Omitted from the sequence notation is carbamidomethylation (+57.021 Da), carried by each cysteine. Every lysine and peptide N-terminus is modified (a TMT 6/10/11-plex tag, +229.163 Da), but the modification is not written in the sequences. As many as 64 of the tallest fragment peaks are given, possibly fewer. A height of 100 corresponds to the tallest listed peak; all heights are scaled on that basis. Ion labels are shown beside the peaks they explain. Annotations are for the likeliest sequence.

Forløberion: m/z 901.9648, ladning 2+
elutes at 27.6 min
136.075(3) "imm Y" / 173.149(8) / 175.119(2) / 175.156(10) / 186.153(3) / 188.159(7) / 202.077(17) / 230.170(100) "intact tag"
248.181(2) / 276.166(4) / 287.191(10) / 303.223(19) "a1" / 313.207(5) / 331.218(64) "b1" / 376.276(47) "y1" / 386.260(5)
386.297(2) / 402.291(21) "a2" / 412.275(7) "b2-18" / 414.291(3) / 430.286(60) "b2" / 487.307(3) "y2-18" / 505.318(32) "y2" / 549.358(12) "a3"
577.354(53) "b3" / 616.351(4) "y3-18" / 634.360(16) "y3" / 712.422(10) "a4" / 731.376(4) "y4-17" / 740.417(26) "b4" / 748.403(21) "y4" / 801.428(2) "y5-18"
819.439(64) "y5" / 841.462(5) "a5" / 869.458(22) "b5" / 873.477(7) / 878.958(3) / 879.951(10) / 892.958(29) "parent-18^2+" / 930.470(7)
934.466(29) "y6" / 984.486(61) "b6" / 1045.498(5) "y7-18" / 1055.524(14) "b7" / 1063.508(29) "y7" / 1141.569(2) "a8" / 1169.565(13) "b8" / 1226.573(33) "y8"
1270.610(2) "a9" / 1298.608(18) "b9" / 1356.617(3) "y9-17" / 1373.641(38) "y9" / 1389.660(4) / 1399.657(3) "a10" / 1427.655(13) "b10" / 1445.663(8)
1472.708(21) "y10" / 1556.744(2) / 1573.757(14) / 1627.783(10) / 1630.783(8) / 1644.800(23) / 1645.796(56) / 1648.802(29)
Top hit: TVFYEDANEEK (99%)
Modifications: only the fixed ones
Precursor error: +0.6 ppm
Matched intensity: 78%
Bonds covered: 10 of 10
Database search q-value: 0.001
Precursor neutral mass: 1801.915 Da
Residues the ladder does not order: none

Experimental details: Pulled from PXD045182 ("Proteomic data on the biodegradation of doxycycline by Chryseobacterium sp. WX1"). Taxon: Chryseobacterium sp. P567. Conditions of this sample: strain: WX1; material: cells; time: 24 h; medium: doxycycline degradation medium. Proteolytic enzyme: trypsin. Data were collected with HCD fragmentation on Orbitrap Exploris 480.